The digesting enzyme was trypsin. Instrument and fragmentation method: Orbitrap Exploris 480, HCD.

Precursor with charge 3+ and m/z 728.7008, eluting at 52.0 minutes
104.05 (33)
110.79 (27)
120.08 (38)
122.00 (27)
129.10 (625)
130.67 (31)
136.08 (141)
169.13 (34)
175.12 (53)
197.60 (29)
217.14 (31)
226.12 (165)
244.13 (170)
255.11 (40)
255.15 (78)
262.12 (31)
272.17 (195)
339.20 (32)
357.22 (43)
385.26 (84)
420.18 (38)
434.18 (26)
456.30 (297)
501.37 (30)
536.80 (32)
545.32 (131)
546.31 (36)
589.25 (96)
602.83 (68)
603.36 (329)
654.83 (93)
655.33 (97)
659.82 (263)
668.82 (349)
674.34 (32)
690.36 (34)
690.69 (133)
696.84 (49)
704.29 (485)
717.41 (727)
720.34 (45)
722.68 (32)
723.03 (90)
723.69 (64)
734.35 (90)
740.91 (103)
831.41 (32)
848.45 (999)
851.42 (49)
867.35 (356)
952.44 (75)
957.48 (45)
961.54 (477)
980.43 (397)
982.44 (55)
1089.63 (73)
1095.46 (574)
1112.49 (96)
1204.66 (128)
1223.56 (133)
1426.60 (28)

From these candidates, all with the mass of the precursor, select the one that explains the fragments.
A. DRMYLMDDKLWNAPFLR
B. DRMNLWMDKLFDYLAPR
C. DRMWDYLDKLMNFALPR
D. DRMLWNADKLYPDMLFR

The peptide is DRMWDYLDKLMNFALPR (C). Number of matched b and y ions: 4 for A, 3 for B, 22 for C and 1 for D.

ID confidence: firm
Annotation:
* 104.05 = M immonium
* 120.08 = F immonium
* 136.08 = Y immonium
* 175.12 = y1
* 244.13 = internal DK
* 255.11 = b2-NH3
* 255.15 = y2-NH3
* 262.12 = internal NF
* 272.17 = y2
* 357.22 = internal LDK
* 385.26 = y3
* 434.18 = b6(2+)
* 456.30 = y4
* 536.80 = y9-NH3(2+)
* 545.32 = y9(2+)
* 589.25 = b4
* 602.83 = y10(2+)
* 603.36 = y5
* 659.82 = b10-H2O(2+)
* 668.82 = b10(2+)
* 690.36 = y16(3+)
* 704.29 = b5
* 717.41 = y6
* 723.03 = precursor-NH3(3+)
* 734.35 = b11(2+)
* 740.91 = y12(2+)
* 848.45 = y7
* 867.35 = b6
* 952.44 = a7
* 961.54 = y8
* 980.43 = b7
* 1089.63 = y9
* 1095.46 = b8
* 1204.66 = y10
* 1223.56 = b9